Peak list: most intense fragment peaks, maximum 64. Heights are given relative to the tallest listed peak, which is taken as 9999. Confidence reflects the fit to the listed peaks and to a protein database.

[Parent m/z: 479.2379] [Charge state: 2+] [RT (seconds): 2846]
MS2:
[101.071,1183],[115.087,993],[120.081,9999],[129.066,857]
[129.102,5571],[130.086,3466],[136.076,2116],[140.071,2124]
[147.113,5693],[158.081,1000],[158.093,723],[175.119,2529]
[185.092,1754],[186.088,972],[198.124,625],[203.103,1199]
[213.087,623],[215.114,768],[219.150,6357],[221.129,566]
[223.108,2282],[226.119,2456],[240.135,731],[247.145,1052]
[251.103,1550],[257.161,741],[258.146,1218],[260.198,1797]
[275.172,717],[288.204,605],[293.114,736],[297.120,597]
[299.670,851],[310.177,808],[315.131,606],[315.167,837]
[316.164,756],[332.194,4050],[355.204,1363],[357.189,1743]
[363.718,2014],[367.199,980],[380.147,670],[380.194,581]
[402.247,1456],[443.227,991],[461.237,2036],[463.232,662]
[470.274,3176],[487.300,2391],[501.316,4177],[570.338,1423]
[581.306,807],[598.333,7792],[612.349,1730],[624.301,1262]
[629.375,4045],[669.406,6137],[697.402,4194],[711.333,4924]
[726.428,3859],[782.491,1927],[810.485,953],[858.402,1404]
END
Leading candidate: VFSYEGQK [0.99]
Modifications: none
Molecular formula: C44H64N10O14
Precursor error: +0.9 ppm
Bonds covered: 7 of 7
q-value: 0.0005
Protein: Capsule polysaccharide biosynthesis protein (HMPREF0397_1949, D5RFG4)
Location: 97-104
Protein's organism: Fusobacterium nucleatum
Neutral mass: 956.461 Da
Order taken from the database: none
Matched peaks: 101.071 [Q immonium]; 120.081 [F immonium]; 129.102 [y1-H2O]; 130.086 [y1-NH3]; 136.076 [Y immonium]; 147.113 [y1]; 219.150 [a2]; 247.145 [b2]; 257.161 [y2-H2O]; 258.146 [y2-NH3]; 275.172 [y2]; 297.120 [int. EGQ-H2O]; 315.131 [int. EGQ]; 315.167 [y3-NH3]; 316.164 [b3-H2O]; 332.194 [y3]; 380.147 [int. SYE]; 443.227 [y4-H2O]; 461.237 [y4]; 624.301 [y5]; 711.333 [y6]; 858.402 [y7]
Probable co-eluting peptide: RAELQVLK [z=2] - 260.198 [y2]; 357.189 [b3]; 470.274 [b4]; 598.333 [b5]; 697.402 [b6]; 810.485 [b7]

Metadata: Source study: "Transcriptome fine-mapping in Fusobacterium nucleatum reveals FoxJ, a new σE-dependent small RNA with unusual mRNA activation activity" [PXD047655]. Material from Fusobacterium nucleatum subsp. nucleatum ATCC 23726 was analysed. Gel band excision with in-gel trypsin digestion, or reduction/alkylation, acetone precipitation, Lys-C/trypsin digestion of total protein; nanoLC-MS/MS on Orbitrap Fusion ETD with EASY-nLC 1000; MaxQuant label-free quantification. Digested with trypsin. Instrument: Orbitrap Fusion (fragmentation by HCD).